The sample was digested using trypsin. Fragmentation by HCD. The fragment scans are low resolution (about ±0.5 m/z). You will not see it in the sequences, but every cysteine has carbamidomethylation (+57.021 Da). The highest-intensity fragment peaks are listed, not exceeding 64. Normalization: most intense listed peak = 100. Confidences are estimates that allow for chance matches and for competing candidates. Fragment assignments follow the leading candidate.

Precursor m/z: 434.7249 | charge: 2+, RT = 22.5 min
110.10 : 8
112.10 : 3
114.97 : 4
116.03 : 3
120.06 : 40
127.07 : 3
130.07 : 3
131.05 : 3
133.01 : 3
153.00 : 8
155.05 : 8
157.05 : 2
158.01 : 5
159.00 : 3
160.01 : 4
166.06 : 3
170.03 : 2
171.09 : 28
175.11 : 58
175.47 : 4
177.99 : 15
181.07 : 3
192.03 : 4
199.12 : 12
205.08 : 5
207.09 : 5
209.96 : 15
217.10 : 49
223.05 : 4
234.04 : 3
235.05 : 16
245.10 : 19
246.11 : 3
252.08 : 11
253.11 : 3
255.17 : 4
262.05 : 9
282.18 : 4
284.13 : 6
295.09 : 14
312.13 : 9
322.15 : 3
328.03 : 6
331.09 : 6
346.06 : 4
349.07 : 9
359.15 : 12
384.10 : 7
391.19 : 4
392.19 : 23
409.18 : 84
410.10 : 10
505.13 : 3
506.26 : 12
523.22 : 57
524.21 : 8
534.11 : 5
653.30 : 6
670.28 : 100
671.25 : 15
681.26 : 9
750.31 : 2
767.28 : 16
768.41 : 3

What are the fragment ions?
110.10 → immonium H
120.06 → immonium F
157.05 → y1-18
158.01 → y1-17
171.09 → a2
175.11 → y1
181.07 → b2-18
199.12 → b2
262.05 → y4(2+)
295.09 → y2-17
312.13 → y2
328.03 → b3-18
346.06 → b3
391.19 → y3-18
392.19 → y3-17
409.18 → y3
410.10 → y3 M+1
506.26 → y4-17
523.22 → y4
524.21 → y4 M+1
653.30 → y5-17
670.28 → y5
671.25 → y5 M+1
750.31 → y6-17
767.28 → y6
768.41 → y6 M+1

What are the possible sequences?
#1 TPFNPHR - 0.99

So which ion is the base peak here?
That peak, m/z 670.28, is y5: the last 5 residues (FNPHR), charge 1+.

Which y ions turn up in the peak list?
y1, y2, y3, y4, y5 and y6.

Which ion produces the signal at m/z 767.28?
The annotation at m/z 767.28 is y6, which stands for the last 6 residues (PFNPHR), charge 1+.

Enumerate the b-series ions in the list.
b2 and b3.